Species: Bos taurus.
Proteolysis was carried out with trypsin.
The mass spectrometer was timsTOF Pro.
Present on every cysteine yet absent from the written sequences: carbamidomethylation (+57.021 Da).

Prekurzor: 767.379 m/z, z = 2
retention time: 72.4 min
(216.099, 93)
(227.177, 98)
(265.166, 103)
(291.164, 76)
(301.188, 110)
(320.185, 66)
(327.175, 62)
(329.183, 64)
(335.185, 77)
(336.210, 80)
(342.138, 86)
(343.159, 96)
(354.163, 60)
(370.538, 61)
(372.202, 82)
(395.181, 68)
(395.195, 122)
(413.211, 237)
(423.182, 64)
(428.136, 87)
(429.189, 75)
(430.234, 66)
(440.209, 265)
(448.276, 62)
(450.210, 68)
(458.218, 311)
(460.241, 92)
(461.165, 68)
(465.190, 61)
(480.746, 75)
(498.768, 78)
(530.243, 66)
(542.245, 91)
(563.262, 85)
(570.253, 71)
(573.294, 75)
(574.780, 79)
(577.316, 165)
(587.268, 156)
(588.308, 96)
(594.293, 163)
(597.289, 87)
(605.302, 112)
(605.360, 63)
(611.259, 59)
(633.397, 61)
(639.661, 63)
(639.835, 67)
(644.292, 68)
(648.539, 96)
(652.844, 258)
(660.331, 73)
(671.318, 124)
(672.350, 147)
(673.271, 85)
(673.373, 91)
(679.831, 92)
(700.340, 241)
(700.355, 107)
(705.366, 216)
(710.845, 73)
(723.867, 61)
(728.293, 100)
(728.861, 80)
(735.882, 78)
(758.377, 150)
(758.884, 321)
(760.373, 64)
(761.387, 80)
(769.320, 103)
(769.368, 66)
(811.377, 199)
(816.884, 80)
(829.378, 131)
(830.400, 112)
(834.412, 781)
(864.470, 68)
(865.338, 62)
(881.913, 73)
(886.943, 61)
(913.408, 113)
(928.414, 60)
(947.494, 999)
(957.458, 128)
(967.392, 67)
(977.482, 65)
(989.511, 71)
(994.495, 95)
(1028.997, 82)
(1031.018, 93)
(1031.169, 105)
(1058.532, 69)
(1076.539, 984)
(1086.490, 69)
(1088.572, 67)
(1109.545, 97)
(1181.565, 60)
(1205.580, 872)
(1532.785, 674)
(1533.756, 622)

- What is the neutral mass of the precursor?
  Neutral mass = 2 × (m/z − 1.00728) = 1532.743 Da.

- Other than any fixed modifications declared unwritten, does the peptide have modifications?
  No, none to report.

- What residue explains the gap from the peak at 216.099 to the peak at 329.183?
  Measured gap 113.084 versus residue mass 113.084: a match to leucine or isoleucine (L/I).

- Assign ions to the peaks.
  b(3) at 216.099; a(4) at 301.188; b(4) at 329.183; b(5)-18 at 440.209; y(4) at 448.276; b(5) at 458.218; y(5) at 577.316; b(6) at 587.268; y(10)-18(2+) at 594.293; a(7) at 672.350; y(12)-17(2+) at 679.831; b(7) at 700.355; y(6) at 705.366; y(13)(2+) at 723.867; precursor-18(2+) at 758.377; precursor-17(2+) at 758.884; b(8)-18 at 811.377; b(8) at 829.378; y(7) at 834.412; y(8) at 947.494; b(9) at 957.458; y(9)-18 at 1058.532; y(9) at 1076.539; b(10) at 1086.490; b(11)-18 at 1181.565; y(10) at 1205.580; precursor at 1533.756

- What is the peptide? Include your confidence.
  SAGLEEIEQELTSK
Confidence in the match: 0.99

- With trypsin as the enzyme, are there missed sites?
  Missed sites: 0.

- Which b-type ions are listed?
  b3, b4, b5, b6, b7, b8, b9 and b10.

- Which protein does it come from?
  BCAS3 microtubule associated cell migration factor (BCAS3, A0AAA9TT61), residues 461 to 474.